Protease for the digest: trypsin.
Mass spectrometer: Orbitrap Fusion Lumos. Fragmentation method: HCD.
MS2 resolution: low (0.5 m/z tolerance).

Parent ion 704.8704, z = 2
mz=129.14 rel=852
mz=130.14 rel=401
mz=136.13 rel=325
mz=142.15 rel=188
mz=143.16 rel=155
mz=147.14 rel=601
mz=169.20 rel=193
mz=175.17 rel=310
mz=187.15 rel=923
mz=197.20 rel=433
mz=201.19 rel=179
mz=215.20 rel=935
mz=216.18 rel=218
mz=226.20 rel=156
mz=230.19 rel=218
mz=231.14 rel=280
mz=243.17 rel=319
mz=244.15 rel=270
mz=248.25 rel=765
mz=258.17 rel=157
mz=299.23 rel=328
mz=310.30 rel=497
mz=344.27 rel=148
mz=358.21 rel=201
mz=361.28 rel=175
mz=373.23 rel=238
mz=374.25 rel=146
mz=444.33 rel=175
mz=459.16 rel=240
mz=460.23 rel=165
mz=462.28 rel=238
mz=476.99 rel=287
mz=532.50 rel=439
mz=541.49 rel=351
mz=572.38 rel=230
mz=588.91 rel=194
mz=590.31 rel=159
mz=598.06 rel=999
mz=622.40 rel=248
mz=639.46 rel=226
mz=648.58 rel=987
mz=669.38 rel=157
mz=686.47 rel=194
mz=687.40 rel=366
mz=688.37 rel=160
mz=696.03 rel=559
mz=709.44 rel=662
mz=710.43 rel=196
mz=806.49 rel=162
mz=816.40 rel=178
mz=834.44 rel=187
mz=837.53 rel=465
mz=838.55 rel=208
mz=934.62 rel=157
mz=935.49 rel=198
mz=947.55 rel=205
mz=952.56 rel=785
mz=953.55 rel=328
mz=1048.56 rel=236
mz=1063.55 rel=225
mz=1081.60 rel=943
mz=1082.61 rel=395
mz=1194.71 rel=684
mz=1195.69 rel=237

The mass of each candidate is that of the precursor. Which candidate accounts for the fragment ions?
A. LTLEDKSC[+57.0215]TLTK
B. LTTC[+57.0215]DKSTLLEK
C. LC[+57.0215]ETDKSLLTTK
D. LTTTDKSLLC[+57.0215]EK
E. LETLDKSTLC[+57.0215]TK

Best fit: A
Tally of matched b and y ions: 18 for A, 6 for B, 7 for C, 7 for D and 12 for E.

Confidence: confident, 99%
Annotation: 147.14 = y1, 248.25 = y2, 361.28 = y3, 462.28 = y4, 622.40 = y5, 709.44 = y6, 837.53 = y7, 952.56 = y8, 476.99 = y8^2+, 1081.60 = y9, 541.49 = y9^2+, 1194.71 = y10, 598.06 = y10^2+, 648.58 = y11^2+, 215.20 = b2, 572.38 = b5, 947.55 = b8, 1048.56 = b9, 129.14 = y1-H2O, 230.19 = y2-H2O, 231.14 = y2-NH3, 344.27 = y3-NH3, 444.33 = y4-H2O, 935.49 = y8-NH3, 1063.55 = y9-H2O, 197.20 = b2-H2O, 310.30 = b3-H2O, 187.15 = a2, 696.03 = precursor-H2O^2+, 710.43 = y6 isotope, 838.55 = y7 isotope, 953.55 = y8 isotope, 1082.61 = y9 isotope, 1195.69 = y10 isotope